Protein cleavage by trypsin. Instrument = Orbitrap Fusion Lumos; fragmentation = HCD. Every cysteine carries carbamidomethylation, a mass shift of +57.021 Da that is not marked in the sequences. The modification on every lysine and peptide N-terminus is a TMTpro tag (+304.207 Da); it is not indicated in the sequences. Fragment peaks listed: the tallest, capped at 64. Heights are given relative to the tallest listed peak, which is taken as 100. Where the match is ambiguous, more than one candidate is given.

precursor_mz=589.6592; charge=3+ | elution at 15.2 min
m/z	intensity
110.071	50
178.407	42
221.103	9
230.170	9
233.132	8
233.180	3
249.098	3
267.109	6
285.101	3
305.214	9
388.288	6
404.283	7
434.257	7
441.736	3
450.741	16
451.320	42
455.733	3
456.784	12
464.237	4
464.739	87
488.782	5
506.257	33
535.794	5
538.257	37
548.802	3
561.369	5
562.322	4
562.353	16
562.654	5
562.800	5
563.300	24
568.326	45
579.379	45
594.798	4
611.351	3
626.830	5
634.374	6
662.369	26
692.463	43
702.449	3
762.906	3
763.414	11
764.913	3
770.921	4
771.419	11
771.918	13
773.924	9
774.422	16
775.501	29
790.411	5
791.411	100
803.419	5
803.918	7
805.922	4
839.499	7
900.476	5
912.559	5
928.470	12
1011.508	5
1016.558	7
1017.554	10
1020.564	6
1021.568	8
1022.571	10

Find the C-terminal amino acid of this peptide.
K = lysine.

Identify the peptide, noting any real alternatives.
  EEVEHM[Oxidation]IQK: high, 99%

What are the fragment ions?
451.32 = y1 | 579.38 = y2 | 692.46 = y3 | 839.50 = y4 | 488.78 = y5++ | 434.26 = b1 | 563.30 = b2 | 662.37 = b3 | 791.41 = b4 | 928.47 = b5 | 464.74 = b5++ | 538.26 = b6++ | 594.80 = b7++ | 561.37 = y2-H2O | 562.35 = y2-NH3 | 775.50 = y4-CH4SO | 912.56 = y5-CH4SO | 456.78 = y5-CH4SO++ | 455.73 = b5-H2O++ | 1011.51 = b6-CH4SO | 634.37 = a3 | 763.41 = a4 | 900.48 = a5 | 568.33 = parent-CH4SO+++ | 249.10 = int(EH-H2O) | 267.11 = int(EH) | 285.10 = int(HM[Oxidation]) | 110.07 = immonium H | 305.21 = whole tag

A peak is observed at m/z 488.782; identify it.
The ion observed at m/z 488.782 is y5++. It represents the last 5 residues (HMIQK), charge 2+.

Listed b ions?
b1, b2, b3, b4, b5, b6 and b7.